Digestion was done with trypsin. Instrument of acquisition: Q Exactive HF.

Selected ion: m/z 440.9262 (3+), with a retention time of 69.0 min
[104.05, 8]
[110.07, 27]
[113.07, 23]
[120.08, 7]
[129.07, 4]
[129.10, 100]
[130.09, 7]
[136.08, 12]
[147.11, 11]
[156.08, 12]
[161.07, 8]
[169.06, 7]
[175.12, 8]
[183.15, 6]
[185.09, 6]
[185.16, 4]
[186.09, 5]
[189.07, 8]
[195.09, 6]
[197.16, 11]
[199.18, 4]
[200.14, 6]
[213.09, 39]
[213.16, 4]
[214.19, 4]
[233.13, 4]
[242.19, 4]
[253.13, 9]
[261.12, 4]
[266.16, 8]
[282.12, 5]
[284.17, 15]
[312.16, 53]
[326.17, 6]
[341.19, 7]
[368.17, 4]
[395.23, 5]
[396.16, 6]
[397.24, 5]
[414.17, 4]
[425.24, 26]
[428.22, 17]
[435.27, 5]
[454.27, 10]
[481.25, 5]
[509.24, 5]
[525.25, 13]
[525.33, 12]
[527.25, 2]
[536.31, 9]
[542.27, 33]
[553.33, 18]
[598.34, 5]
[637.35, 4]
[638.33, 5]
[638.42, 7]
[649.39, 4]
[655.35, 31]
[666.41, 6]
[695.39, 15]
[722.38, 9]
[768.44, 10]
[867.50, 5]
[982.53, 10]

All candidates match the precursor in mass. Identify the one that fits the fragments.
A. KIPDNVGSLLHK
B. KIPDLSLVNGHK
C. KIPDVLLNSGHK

C, which is KIPDVLLNSGHK. b and y ions matched: 6 for A, 7 for B and 13 for C.

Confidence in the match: 99%
Fragment assignments:
y(1)+: 147.11
y(2)+: 284.17
y(3)+: 341.19
y(4)+: 428.22
y(5)+: 542.27
y(6)+: 655.35
y(7)+: 768.44
y(8)+: 867.50
y(9)+: 982.53
b(2)+: 242.19
b(4)+: 454.27
b(5)+: 553.33
b(6)+: 666.41
y(1)-H2O+: 129.10
y(1)-NH3+: 130.09
y(2)-H2O+: 266.16
y(5)-NH3+: 525.25
y(6)-H2O+: 637.35
y(6)-NH3+: 638.33
b(5)-NH3+: 536.31
b(6)-NH3+: 649.39
a(2)+: 214.19
a(6)+: 638.42
int. SGH: 282.12
int. PDV: 312.16
int. IPD: 326.17
int. NSGH: 396.16
int. IPDV: 425.24
Imm-H: 110.07